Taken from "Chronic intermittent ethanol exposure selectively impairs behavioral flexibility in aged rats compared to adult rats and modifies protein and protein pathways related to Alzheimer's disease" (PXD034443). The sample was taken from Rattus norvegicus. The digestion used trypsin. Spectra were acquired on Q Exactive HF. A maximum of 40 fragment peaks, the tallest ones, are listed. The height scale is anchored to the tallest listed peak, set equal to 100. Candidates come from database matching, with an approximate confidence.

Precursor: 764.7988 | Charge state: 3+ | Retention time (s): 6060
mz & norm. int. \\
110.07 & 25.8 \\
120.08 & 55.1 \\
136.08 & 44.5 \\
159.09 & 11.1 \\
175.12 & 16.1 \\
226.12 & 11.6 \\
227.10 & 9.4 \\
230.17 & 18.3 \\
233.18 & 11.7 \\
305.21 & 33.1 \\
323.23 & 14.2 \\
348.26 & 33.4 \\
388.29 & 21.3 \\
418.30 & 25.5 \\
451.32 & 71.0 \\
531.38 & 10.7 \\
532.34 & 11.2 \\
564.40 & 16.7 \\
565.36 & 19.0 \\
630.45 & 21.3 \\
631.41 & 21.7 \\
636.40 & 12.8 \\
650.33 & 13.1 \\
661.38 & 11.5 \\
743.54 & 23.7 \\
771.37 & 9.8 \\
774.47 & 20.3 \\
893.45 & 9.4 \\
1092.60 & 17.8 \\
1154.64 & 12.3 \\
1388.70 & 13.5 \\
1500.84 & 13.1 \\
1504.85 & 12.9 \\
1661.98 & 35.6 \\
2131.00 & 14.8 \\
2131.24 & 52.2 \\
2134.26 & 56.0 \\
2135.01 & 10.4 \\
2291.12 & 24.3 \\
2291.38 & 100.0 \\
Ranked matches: no peptide assigned